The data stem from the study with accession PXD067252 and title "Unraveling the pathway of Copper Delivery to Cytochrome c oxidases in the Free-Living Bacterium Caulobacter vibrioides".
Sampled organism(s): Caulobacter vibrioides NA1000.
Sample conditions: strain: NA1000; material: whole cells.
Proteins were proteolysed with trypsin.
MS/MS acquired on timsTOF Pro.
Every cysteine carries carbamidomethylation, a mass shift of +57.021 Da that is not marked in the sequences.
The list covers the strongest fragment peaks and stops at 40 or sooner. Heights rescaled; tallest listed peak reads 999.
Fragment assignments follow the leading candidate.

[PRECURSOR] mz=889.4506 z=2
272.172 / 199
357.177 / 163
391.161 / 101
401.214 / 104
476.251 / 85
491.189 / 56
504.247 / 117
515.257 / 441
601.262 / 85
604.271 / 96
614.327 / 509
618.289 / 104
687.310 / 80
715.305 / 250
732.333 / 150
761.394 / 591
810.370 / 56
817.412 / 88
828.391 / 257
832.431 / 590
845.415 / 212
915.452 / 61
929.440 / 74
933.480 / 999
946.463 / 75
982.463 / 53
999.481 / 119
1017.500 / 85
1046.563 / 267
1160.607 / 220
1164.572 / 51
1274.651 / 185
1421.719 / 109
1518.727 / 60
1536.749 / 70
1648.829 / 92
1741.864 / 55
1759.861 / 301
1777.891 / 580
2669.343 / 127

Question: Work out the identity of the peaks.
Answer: {"272.172": "y2 +PR", "401.214": "y3 +E", "515.257": "y4 +N", "614.327": "y5 +V", "761.394": "y6 +F", "832.431": "y7 +A", "933.480": "y8 +T", "1046.563": "y9 +L", "1160.607": "y10 +N", "1274.651": "y11 +N", "1421.719": "y12 +F", "1536.749": "y13 +D", "357.177": "b4", "504.247": "b5 +F", "618.289": "b6 +N", "732.333": "b7 +N", "845.415": "b8 +L", "946.463": "b9 +T", "1017.500": "b10 +A", "1164.572": "b11 +F", "1518.727": "y13-H2O", "601.262": "b6-NH3", "715.305": "b7-NH3", "828.391": "b8-NH3", "929.440": "b9-NH3", "999.481": "b10-H2O", "476.251": "a5", "1777.891": "parent", "491.189": "internal-DFNN"}

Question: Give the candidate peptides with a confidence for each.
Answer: GAIDFNNLTAFVNEPR 0.99

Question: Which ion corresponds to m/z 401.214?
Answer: m/z 401.214 is due to y3, that is, the last 3 residues (EPR), charge 1+.